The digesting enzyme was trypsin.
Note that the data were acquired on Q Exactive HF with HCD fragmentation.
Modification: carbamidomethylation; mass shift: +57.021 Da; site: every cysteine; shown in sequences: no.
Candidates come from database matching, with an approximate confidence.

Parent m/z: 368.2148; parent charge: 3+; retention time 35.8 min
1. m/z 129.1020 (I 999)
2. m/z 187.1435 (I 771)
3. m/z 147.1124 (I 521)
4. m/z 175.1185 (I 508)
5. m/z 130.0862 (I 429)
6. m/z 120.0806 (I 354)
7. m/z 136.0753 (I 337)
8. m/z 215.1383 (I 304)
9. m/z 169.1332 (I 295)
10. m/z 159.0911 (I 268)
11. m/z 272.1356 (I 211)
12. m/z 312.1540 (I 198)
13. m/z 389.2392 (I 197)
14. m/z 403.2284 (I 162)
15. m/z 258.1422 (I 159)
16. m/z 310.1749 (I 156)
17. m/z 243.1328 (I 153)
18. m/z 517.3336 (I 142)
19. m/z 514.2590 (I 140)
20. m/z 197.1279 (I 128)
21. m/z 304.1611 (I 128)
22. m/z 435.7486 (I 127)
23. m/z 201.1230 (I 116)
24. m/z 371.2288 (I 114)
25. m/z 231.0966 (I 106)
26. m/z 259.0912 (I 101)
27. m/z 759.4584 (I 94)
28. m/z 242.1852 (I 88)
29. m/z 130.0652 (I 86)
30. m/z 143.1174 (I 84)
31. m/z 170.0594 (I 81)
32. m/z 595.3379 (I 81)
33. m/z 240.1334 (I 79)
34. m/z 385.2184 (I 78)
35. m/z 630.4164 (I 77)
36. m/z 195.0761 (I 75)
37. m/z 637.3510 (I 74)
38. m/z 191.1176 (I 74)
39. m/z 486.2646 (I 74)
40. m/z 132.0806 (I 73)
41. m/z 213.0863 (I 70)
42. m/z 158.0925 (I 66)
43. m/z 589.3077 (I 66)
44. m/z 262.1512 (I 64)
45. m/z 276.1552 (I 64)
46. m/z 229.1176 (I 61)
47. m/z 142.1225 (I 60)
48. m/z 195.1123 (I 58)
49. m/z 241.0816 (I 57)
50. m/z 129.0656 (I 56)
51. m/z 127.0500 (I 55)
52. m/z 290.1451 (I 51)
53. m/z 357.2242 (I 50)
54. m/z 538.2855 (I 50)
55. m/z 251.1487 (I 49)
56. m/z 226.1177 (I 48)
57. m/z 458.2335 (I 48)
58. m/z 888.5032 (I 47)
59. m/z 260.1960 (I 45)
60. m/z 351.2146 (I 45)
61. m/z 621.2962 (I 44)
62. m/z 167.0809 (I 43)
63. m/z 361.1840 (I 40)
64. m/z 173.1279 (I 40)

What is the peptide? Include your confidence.
TLEEIKLEK
Assignment confidence: 99%
Lower-ranked matches: none found

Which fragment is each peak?
  129.1020 y1-H2O
  130.0862 y1-NH3
  147.1124 y1
  187.1435 a2
  197.1279 b2-H2O
  215.1383 b2
  258.1422 y2-H2O
  276.1552 y2
  371.2288 y3-H2O
  389.2392 y3
  435.7486 y7-H2O 2+
  517.3336 y4
  630.4164 y5
  759.4584 y6
  888.5032 y7

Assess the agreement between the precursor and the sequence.
The m/z should be 368.2167 in theory, so the error is -5.0 ppm.

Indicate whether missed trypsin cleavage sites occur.
The number of missed sites is 1: after K6.

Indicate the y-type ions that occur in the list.
y1, y2, y3, y4, y5, y6 and y7.